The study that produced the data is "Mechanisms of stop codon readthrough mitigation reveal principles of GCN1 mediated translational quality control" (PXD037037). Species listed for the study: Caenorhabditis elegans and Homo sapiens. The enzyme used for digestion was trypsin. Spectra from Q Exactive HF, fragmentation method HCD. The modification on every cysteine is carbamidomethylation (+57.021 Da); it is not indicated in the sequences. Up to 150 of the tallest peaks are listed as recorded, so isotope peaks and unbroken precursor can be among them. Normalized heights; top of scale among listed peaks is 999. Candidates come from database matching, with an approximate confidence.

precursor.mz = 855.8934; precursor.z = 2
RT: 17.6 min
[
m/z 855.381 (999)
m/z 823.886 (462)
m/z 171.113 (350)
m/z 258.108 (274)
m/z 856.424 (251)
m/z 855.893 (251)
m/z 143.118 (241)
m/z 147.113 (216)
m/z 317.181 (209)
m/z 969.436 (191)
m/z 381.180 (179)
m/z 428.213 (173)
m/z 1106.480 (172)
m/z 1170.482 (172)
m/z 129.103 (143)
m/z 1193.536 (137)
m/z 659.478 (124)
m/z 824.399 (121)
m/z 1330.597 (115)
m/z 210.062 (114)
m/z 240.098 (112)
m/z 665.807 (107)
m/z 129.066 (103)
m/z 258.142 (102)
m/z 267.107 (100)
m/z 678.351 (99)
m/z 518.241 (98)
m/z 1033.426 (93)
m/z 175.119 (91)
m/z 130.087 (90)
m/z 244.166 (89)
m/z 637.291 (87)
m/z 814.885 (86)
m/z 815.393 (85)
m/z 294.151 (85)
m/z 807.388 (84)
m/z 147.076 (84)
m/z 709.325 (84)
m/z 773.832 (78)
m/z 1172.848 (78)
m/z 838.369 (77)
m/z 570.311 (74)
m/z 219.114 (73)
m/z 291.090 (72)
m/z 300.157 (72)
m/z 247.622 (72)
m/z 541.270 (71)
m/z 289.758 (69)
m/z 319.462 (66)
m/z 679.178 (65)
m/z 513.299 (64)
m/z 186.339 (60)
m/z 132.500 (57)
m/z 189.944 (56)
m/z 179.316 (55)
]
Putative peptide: AVEQLHEEQEHSM[Oxidation]K (confidence 99%)
Monoisotopic mass: 1709.7679 Da | Error: +2.5 ppm | Protein's organism: Caenorhabditis elegans | Order taken from the database: A1-V2, E8-E10
Matched peaks:
mz,ion
129.10,y1-H2O
130.09,y1-NH3
143.12,a2
147.11,y1
171.11,b2
240.10,internal EQ-H2O
258.11,internal EQ
267.11,internal HE
294.15,y2
300.16,b3
317.18,y3-CH4SO
381.18,y3
428.21,b4
518.24,y4
665.81,b11(2+)
678.35,b6
709.33,b12(2+)
773.83,b13-H2O(2+)
807.39,b7
823.89,parent-CH4SO(2+)
855.89,parent(2+)
1033.43,y8
1106.48,y9-CH4SO
1170.48,y9
1193.54,b10
1330.60,b11